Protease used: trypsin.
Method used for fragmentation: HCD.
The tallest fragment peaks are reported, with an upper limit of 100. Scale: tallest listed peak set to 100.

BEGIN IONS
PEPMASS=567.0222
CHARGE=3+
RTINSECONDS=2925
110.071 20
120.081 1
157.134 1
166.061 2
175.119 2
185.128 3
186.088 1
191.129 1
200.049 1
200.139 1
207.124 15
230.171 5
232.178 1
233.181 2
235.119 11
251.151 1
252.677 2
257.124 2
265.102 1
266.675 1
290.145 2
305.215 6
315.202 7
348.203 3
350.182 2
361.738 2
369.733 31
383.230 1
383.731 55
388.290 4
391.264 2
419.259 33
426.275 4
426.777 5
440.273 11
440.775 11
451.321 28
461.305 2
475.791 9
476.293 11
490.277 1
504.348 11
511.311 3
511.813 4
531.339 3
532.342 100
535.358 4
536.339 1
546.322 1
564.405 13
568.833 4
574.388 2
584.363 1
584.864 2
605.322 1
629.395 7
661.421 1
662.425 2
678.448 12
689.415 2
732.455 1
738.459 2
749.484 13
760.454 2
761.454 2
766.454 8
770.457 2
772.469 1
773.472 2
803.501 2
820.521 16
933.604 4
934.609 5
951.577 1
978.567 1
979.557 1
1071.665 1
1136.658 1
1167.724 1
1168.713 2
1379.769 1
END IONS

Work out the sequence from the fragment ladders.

Precursor at m/z 567.0222 and 3+, hence neutral mass 1698.045 Da.

Starting from water plus a proton (19.018), the y series reads from the C-terminus:
y1 451.321: +432.303 = K(+304.21)
y2 564.405: +113.084 = L/I
y3 678.448: +114.043 = N
y4 749.484: +71.036 = A
y5 820.521: +71.037 = A
y6 933.604: +113.083 = L/I
y8 1167.724: +234.120 = a gap that may be A + Y, or F + S, or H + P (this step gives no order)
Beyond the last y ion, up to the whole peptide (MH+): 531.33 = a gap that may be A + R, or L/I + N, or Q + V, after taking off the terminal +304.21 (this step gives no order)

We read the b series from the N-terminus, starting from a proton (1.007):
b1 419.259: +418.252 = N with the terminal +304.21
b2 532.342: +113.083 = L/I
b3 629.395: +97.053 = P
b4 766.454: +137.059 = H

The matched peptide reads (+304.21)-NIPHLAANLK(+304.21) and has a calculated mass of 1698.044 Da. These steps cannot tell L from I.

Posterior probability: 99%
Assigned peaks: 451.321 (y1) | 564.405 (y2) | 678.448 (y3) | 749.484 (y4) | 820.521 (y5) | 933.604 (y6) | 1167.724 (y8) | 584.363 (y8^2) | 419.259 (b1) | 532.342 (b2) | 629.395 (b3) | 766.454 (b4) | 383.731 (b4^2) | 440.273 (b5^2) | 475.791 (b6^2) | 511.311 (b7^2) | 661.421 (y3-NH3) | 732.455 (y4-NH3) | 803.501 (y5-NH3) | 391.264 (a1) | 504.348 (a2) | 738.459 (a4) | 157.134 (internal-LA-CO) | 185.128 (internal-LA) | 186.088 (internal-AN) | 207.124 (internal-PH-CO) | 235.119 (internal-PH) | 251.151 (internal-HL) | 257.124 (internal-AAN) | 348.203 (internal-IPH) | 490.277 (internal-PHLAA) | 110.071 (imm(H)) | 305.215 (intact tag) | 440.775 (b5^2 13C) | 934.609 (y6 13C)